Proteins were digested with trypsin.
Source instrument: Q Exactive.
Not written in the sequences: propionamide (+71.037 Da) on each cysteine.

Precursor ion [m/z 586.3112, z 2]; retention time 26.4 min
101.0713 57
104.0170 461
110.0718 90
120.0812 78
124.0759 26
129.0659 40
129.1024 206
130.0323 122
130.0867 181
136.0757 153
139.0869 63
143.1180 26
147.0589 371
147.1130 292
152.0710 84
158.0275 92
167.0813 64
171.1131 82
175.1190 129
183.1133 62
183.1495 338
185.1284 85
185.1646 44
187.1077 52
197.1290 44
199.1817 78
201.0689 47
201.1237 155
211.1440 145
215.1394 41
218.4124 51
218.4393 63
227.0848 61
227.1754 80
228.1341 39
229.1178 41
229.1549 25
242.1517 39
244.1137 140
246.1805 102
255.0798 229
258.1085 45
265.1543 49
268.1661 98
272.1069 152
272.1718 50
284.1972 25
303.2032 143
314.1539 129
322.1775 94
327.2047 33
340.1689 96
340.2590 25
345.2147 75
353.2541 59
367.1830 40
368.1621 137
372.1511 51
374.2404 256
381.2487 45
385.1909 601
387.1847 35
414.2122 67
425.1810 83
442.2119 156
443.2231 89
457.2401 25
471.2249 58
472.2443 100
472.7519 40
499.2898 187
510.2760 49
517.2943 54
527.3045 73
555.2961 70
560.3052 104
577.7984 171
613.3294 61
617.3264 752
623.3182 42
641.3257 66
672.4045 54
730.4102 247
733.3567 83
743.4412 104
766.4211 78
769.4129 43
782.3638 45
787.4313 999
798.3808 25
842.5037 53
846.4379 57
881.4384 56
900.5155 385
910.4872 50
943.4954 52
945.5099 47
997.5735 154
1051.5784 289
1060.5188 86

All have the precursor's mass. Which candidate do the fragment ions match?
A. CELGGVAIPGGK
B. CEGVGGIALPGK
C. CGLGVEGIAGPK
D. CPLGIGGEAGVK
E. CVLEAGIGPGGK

CPLGIGGEAGVK, candidate D.

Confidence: 0.99
Peak annotations: 101.0713 internal-AG-CO, 129.0659 internal-AG, 129.1024 y1-H2O, 130.0867 y1-NH3, 143.1180 internal-LG-CO, 147.0589 a1, 147.1130 y1, 171.1131 internal-LG, 183.1495 internal-PL-CO, 211.1440 internal-PL, 228.1341 internal-GIG, 229.1549 y2-NH3, 244.1137 a2, 246.1805 y2, 258.1085 internal-GEA, 268.1661 internal-PLG, 272.1069 b2, 284.1972 internal-LGI, 303.2032 y3, 367.1830 b3-H2O, 374.2404 y4, 381.2487 internal-PLGI, 385.1909 b3, 442.2119 b4, 499.2898 y11++, 527.3045 a5, 555.2961 b5, 560.3052 y6, 577.7984 p-NH3++, 617.3264 y7, 730.4102 y8, 787.4313 y9, 798.3808 b8, 900.5155 y10, 997.5735 y11